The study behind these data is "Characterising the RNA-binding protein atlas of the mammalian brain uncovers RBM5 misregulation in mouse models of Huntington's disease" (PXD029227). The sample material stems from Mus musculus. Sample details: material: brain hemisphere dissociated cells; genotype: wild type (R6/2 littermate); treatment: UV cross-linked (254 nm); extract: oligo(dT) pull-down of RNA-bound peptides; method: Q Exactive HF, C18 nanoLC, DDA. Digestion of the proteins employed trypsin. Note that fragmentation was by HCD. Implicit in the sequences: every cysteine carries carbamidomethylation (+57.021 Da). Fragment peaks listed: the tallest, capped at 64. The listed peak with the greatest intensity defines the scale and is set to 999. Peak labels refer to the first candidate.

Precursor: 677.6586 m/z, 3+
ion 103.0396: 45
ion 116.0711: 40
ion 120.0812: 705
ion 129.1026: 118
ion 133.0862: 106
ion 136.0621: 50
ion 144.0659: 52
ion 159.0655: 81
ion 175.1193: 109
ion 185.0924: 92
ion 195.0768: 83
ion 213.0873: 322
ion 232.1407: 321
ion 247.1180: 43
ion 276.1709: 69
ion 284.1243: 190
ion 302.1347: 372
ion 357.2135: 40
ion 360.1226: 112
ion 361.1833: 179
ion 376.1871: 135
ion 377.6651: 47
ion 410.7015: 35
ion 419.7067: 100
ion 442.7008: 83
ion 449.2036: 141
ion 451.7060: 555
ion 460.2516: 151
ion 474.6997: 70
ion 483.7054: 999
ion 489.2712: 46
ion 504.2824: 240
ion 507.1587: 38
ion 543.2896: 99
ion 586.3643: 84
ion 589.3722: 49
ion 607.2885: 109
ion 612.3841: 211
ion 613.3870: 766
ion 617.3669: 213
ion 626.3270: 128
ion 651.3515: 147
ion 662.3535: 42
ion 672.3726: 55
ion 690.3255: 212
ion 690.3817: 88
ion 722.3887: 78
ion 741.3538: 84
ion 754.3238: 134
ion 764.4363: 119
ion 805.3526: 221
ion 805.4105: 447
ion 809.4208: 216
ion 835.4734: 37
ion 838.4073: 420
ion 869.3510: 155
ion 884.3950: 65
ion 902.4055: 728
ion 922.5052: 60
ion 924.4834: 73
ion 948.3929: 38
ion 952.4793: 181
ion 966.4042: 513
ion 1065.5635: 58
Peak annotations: 116.07 [a1], 120.08 [imm. F], 144.07 [b1], 175.12 [y1], 213.09 [b2-H2O], 232.14 [y2], 276.17 [internal FK], 284.12 [b3-H2O], 302.13 [b3], 357.21 [internal KLD], 360.12 [internal PDM[+15.9949]], 361.18 [y3], 376.19 [internal LDF], 377.67 [y6 2+], 449.20 [b4], 451.71 [y8-CH4SO 2+], 460.25 [y4], 474.70 [y8-H2O 2+], 483.71 [y8 2+], 489.27 [internal LDFL], 504.28 [internal FKLD], 507.16 [internal PDM[+15.9949]M[+15.9949]], 543.29 [y5-CH4SO], 607.29 [y5], 672.37 [b6-H2O], 690.33 [y6-CH4SO], 690.38 [b6], 754.32 [y6], 805.35 [y7-CH4SO], 805.41 [b7], 869.35 [y7], 902.41 [y8-CH4SO], 924.48 [a8], 948.39 [y8-H2O], 952.48 [b8], 966.40 [y8], 1065.56 [b9]
Best match: [+42.0106]-TSAFKLDFLPDM[+15.9949]M[+15.9949]VEGR
Match confidence: 99%
Other possibilities: nothing close
PTMs: acetylation on the N-terminus, oxidation on M12 and oxidation on M13
Calculated monoisotopic mass: 2029.9489 Da
Matched intensity: 69%
Bond coverage: 14 of 16
Taxon: Mus musculus
Order not fixed by the main ion series: S2-A3, K5-L6